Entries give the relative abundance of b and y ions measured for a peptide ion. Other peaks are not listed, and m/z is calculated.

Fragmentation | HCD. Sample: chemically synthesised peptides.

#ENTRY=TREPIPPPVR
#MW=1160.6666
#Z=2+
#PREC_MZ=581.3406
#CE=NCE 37
m/z  intensity  ion
175.119  99  y1
258.156  23  b2
283.176  27  y5++
299.171  5  b5++
347.698  37  b6++
371.240  6  y3
387.199  26  b3
396.224  26  b7++
444.751  8  b8++
468.293  11  y4
484.251  6  b4
530.817  10  y9++
565.346  100  y5
597.336  73  b5
678.430  4  y6
694.388  7  b6
775.482  81  y7
791.441  5  b7
888.494  5  b8
904.525  37  y8
987.562  18  b9

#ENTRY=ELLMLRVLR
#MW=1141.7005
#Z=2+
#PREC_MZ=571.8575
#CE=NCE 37
m/z  intensity  ion
175.119  100  y1
243.134  72  b2
288.203  9  y2
328.732  3  y5++
356.218  25  b3
387.271  19  y3
394.252  9  y6++
450.794  19  y7++
487.258  6  b4
507.336  56  y8++
656.457  6  y5
756.444  19  b6
787.497  9  y6
855.512  16  b7
900.581  9  y7
968.596  25  b8

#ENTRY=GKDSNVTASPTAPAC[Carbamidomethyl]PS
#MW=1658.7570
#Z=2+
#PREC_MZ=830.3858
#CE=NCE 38
m/z  intensity  ion
186.124  15  b2
203.103  100  y2
363.133  29  y3
388.183  5  b4
502.226  4  b5
531.223  15  y5
601.294  8  b6
602.260  3  y6
702.342  3  b7
773.379  6  b8
800.361  1  y8
860.411  9  b9
957.464  1  b10
1058.511  2  b11
1129.548  5  b12

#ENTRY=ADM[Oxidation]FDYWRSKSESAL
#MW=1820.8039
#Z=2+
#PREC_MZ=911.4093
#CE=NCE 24
m/z  intensity  ion
290.171  14  y3
334.107  44  b3
506.246  23  y5
596.202  30  b5
658.790  10  b10++
702.306  10  b11++
766.827  63  b12++
810.343  49  b13++
818.377  97  y13++
845.862  100  b14++
877.474  16  y8
1063.553  15  y9
1101.446  22  b8
1226.616  42  y10
1316.573  30  b10
1488.712  11  y12

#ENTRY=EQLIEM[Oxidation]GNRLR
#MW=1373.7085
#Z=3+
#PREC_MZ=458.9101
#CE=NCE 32
m/z  intensity  ion
175.119  16  y1
258.108  13  b2
288.203  5  y2
308.188  10  y5++
381.706  27  y6++
446.227  100  y7++
502.769  97  y8++
559.311  79  y9++
623.340  3  y10++

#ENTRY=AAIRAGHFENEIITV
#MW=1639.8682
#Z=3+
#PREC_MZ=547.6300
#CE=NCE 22
m/z  intensity  ion
118.086  16  y1
219.134  62  y2
332.218  3  y3
534.273  2  b10++
598.794  45  b11++
655.336  100  b12++
711.878  80  b13++
762.402  23  b14++

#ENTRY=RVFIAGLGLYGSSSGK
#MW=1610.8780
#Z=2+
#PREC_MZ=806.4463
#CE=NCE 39
m/z  intensity  ion
147.113  67  y1
204.134  72  y2
291.166  57  y3
378.198  30  y4
403.245  7  b3
407.750  7  b8++
465.230  23  y5
516.329  9  b4
522.252  29  y6
587.366  9  b5
644.388  35  b6
685.315  20  y7
757.472  15  b7
814.493  100  b8
855.421  7  y9
927.577  67  b9
1025.526  6  y11
1090.641  15  b10
1147.662  20  b11
1234.694  7  b12
1408.758  6  b14

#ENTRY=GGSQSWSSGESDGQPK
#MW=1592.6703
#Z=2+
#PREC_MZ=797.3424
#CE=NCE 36
m/z  intensity  ion
115.050  9  b2
147.113  8  y1
202.082  18  b3
244.166  100  y2
330.141  7  b4
372.224  4  y3
417.173  13  b5
429.246  48  y4
544.273  11  y5
603.252  2  b6
631.305  30  y6
760.347  8  y7
817.369  34  y8
904.401  49  y9
991.433  96  y10
1177.512  33  y11
1264.544  30  y12